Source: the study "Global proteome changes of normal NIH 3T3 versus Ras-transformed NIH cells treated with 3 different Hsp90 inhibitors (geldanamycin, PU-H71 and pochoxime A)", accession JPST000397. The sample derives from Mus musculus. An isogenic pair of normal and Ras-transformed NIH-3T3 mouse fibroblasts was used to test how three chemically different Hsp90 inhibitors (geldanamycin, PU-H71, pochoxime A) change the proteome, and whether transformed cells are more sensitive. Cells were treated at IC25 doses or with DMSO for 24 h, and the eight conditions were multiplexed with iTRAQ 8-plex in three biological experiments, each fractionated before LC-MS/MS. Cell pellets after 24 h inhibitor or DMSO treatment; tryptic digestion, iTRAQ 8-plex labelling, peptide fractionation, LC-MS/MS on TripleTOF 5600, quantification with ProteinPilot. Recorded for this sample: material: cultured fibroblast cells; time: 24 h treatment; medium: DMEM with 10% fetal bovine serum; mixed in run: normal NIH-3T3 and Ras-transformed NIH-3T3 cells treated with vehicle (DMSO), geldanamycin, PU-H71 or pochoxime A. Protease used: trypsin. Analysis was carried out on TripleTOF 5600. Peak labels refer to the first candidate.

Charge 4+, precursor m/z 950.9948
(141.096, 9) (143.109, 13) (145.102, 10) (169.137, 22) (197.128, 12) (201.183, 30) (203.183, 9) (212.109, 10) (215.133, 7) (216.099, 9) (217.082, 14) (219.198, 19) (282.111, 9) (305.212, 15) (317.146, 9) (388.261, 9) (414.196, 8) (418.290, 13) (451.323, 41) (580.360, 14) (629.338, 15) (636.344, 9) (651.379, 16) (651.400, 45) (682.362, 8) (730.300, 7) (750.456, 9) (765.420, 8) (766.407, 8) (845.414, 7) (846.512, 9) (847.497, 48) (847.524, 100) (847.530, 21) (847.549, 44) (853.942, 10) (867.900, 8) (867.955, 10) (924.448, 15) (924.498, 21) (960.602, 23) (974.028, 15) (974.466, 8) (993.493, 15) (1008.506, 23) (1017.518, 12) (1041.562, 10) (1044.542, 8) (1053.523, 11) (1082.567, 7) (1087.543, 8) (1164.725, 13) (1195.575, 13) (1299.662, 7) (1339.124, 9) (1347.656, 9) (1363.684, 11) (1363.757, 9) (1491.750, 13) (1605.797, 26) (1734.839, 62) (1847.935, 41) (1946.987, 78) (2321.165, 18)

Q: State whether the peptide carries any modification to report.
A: Yes, this peptide carries an iTRAQ 8-plex tag on the N-terminus and an iTRAQ 8-plex tag on K29.

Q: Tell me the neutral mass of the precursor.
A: 3799.950 Da, from (m/z − 1.00728) × 4.

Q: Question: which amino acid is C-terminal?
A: Lysine [K].

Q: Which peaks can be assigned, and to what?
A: int. PV at 197.128, int. SQ at 216.099, int. SE at 217.082, whole tag at 305.212, int. SQT at 317.146, y1 at 451.323, y2 at 580.360, b3 at 636.344, y3 at 651.400, b9^2+ at 682.362, y4 at 750.456, y5 at 847.524, y6 at 960.602, b6 at 993.493, b15-18^2+ at 1008.506, b15^2+ at 1017.518, b16-17^2+ at 1044.542, b17-18^2+ at 1087.543, b19-18^2+ at 1195.575, b22-17^2+ at 1339.124, b22^2+ at 1347.656, b9 at 1363.684, b10 at 1491.750, b11 at 1605.797, b12 at 1734.839, b13 at 1847.935, b14 at 1946.987, b18 at 2321.165

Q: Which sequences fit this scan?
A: [+304.2054]-TTEELDRVDQNELVSASESQTGFLPVAEK[+304.2054] (prob. 99%)